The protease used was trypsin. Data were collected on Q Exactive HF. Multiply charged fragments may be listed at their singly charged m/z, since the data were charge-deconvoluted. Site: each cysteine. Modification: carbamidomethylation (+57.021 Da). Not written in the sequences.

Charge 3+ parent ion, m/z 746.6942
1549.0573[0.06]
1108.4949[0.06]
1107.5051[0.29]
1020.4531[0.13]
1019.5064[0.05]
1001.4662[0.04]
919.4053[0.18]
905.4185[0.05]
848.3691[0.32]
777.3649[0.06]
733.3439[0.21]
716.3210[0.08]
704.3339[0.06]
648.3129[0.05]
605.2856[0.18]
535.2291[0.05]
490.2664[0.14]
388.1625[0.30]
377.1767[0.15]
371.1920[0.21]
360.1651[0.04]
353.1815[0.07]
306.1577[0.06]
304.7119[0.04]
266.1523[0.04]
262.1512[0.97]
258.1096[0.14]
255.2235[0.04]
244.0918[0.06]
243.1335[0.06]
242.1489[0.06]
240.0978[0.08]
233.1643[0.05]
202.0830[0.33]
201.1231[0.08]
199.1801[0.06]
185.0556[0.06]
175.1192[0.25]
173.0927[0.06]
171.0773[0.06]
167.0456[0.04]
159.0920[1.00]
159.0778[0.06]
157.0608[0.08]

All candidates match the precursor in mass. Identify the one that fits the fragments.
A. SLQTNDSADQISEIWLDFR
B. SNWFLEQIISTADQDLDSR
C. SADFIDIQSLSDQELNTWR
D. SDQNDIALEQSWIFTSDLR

B, that is, SNWFLEQIISTADQDLDSR.

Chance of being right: 0.99
Annotated peaks: immonium W (159.0920) | y2+ (262.1512) | b2+ (202.0830) | y7+ (848.3691) | b3+ (388.1625) | y10+ (1107.5051) | y1+ (175.1192) | int(LEQ) (371.1920) | y6+ (733.3439) | y8+ (919.4053) | y5+ (605.2856) | y3+ (377.1767) | int(EQ) (258.1096) | y4+ (490.2664) | y9+ (1020.4531) | int(IS) (201.1231) | int(EQ-H2O) (240.0978) | y6-NH3+ (716.3210) | int(LEQ-H2O) (353.1815) | int(TA) (173.0927) | int(DQ) (244.0918) | b6+ (777.3649) | int(QI) (242.1489) | b2-NH3+ (185.0556) | int(LE) (243.1335) | b4+ (535.2291) | b7+ (905.4185) | b5+ (648.3129) | b8-NH3+ (1001.4662) | a3+ (360.1651)